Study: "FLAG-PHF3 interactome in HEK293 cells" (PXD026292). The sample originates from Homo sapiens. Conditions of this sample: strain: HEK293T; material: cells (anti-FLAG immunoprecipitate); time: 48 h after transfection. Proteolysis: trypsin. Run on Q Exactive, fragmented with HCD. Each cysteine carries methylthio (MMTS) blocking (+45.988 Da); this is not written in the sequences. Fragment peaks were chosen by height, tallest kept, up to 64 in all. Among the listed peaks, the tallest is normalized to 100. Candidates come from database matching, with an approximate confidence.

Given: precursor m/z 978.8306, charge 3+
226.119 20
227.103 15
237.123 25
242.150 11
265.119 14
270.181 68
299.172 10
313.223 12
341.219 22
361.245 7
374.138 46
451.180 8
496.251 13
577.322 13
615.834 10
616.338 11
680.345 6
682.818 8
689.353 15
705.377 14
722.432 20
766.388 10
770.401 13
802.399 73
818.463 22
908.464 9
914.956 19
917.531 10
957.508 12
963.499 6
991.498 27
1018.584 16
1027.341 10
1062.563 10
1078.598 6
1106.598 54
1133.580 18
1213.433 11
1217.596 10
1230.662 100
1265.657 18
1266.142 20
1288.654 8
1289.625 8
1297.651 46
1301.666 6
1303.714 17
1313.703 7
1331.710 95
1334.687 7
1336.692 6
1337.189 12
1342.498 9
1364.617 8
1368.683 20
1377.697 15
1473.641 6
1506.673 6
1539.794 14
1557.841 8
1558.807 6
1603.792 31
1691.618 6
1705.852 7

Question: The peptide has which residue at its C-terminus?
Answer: Lysine, i.e. K.

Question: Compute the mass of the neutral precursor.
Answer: (m/z − 1.00728) × 3 = 2933.470 Da.

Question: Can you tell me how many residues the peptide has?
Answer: 27 amino acid residues.

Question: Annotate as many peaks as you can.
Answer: y3 = 361.245; y5 = 577.322; y6 = 705.377; y7 = 818.463; y8 = 917.531; y9 = 1018.584; y11 = 1230.662; y11^2 = 615.834; y12 = 1377.697; y12^2 = 689.353; y14 = 1603.792; y14^2 = 802.399; y16^2 = 914.956; y23^2 = 1297.651; y25^2 = 1368.683; b3 = 270.181; b4 = 341.219; b7 = 722.432; b11 = 1106.598; b13 = 1331.710; y12-18^2 = 680.345; y25-64^2 = 1336.692; b13-18 = 1313.703; b15-18 = 1539.794; b15-18^2 = 770.401; a4 = 313.223; a11 = 1078.598; a13 = 1303.714; parent-64^3 = 957.508; internal-PQ = 226.119; internal-EP = 227.103; internal-LQ = 242.150; internal-PEM(+15.99) = 374.138; y11^2 iso1 = 616.338; y25-64^2 iso1 = 1337.189

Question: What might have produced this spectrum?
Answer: VVAAPQRPGTEPQPEM(+15.99)PDTVLQSETLK (prob. 99%)

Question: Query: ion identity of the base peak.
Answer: That peak, m/z 1230.662, is y11: the last 11 residues (PDTVLQSETLK), charge 1+.